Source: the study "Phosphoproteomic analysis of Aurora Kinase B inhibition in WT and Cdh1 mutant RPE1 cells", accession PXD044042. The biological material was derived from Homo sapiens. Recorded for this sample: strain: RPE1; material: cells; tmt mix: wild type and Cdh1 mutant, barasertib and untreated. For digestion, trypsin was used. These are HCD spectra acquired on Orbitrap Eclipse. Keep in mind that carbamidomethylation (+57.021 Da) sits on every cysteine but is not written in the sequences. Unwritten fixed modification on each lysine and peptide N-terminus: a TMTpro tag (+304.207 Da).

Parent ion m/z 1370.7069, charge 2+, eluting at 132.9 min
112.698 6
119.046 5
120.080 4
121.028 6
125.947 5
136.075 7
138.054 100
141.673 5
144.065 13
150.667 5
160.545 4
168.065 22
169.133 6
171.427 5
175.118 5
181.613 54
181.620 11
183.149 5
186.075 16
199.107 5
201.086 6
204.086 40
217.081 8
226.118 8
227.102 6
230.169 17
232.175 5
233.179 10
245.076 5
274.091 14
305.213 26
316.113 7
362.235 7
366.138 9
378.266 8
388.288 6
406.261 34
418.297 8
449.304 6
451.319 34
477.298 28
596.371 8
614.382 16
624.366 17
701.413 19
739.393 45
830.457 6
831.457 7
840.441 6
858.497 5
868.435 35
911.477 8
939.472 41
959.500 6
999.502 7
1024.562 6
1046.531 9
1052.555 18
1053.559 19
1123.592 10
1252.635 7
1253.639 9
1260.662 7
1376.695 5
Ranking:
1. TAFDEAIAELDTLSEESYK (confidence 0.99)
Elemental formula: C109[13C]14H192N22[15N]4O43
Intensity explained: 52%
Protein match: 14-3-3 protein zeta/delta (YWHAZ, P63104)
Position in protein: 194-212
Neutral mass: 2739.399 Da
Peak assignments: 120.080 immonium F | 136.075 immonium Y | 201.086 EA internal | 217.081 DT internal | 245.076 DE internal | 305.213 intact tag | 316.113 DEA internal | 378.266 a1 | 406.261 b1 | 449.304 a2 | 451.319 y1 | 477.298 b2 | 596.371 a3 | 614.382 y2 | 624.366 b3 | 701.413 y3 | 739.393 b4 | 830.457 y4 | 840.441 a5 | 868.435 b5 | 911.477 a6 | 939.472 b6 | 959.500 y5 | 1024.562 a7 | 1046.531 y6 | 1052.555 b7 | 1053.559 b7 13C | 1123.592 b8 | 1252.635 b9 | 1253.639 b9 13C | 1260.662 y8